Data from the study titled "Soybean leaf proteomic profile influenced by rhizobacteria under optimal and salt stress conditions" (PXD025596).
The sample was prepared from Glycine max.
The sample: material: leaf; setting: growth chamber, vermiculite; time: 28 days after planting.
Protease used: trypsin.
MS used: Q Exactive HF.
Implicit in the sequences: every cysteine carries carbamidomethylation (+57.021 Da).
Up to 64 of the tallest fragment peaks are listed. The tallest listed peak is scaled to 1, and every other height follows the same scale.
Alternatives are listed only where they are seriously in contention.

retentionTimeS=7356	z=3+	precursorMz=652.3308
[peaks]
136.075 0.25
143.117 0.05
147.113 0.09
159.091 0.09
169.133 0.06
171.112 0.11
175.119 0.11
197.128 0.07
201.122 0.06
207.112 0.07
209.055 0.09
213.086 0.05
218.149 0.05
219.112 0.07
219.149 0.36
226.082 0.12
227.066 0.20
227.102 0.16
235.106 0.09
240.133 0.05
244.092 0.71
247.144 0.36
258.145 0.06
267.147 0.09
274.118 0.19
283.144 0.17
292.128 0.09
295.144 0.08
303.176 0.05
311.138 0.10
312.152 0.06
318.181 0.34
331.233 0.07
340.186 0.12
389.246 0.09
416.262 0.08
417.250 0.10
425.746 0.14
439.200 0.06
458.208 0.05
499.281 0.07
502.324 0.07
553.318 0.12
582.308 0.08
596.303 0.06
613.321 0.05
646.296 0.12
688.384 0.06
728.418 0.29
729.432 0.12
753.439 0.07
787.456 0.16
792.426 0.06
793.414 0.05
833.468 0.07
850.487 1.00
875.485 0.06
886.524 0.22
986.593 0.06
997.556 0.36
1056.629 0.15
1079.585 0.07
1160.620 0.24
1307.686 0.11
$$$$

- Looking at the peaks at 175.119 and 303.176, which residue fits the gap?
  The interval measures 128.057 and matches glutamine (Q), residue mass 128.059.

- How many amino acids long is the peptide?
  It has 16 residues.

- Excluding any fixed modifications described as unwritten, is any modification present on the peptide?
  No, none.

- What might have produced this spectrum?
  DQIGSFFYFPSLHLQR [99%]

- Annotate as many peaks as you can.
  y7 850.487, b2 244.092, y8 997.556, imm. Y 136.075, y9 1160.620, b2-NH3 227.066, int(GSF-H2O) 274.118, int(FY-CO) 283.144, y7²⁺ 425.746, b2-H2O 226.082, y4 553.318, y10 1307.686, y1 175.119, int(IG) 171.112, int(FY) 311.138, int(FF-CO) 267.147, int(SF) 235.106, int(GSF) 292.128, int(FF) 295.144, y3 416.262, y7-NH3 833.468, y6 753.439, y8²⁺ 499.281, int(SF-CO) 207.112, int(IGS) 258.145, int(GSFF) 439.200, int(SL) 201.122, y2 303.176, int(IGS-H2O) 240.133, int(IG-CO) 143.117, int(FFY) 458.208
Probable second peptide in the scan: VFAVVVEDLLAK, charge 2, m/z 651.89; its peaks: y1 147.113, y2 218.149, b2 247.144, b3 318.181, y3 331.233, b4 417.250, y6 688.384, y7 787.456, y8 886.524, y10 1056.629